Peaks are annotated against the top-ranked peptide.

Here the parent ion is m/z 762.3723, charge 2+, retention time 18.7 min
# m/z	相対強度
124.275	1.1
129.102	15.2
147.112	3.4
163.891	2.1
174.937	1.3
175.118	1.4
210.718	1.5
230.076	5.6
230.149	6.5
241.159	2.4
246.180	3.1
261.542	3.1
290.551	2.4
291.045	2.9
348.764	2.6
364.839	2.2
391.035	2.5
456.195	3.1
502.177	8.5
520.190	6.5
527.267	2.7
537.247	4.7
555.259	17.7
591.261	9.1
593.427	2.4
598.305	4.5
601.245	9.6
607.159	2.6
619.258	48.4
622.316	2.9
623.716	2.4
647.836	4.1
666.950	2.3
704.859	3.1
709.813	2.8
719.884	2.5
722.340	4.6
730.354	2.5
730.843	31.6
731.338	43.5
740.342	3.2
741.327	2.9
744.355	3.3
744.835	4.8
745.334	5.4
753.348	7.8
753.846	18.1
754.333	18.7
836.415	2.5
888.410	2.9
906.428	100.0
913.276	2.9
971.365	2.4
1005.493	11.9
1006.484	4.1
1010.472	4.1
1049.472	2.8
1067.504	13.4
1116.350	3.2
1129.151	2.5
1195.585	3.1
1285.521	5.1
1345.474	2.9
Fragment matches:
y1-H2O 129.10
y1 147.11
b2 230.08
y2 246.18
y11++ 598.31
y12++ 647.84
y13++ 704.86
precursor-NH3++ 753.85
y7 836.42
y8-NH3 906.43
y9 1010.47
y10-H2O 1049.47
y10 1067.50
y11 1195.59
Suggested sequence: DNVKGSSSETC[Carbamidomethyl]IVK
Confidence: confident
Formula: C61H106N18O25S
Matched intensity: 36%
Backbone bonds with an ion: 8 of 13
Neutral mass: 1522.730 Da
Order taken from the database: S8-I12

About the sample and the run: Spectra were acquired by HCD fragmentation. The peptides are synthetic standards.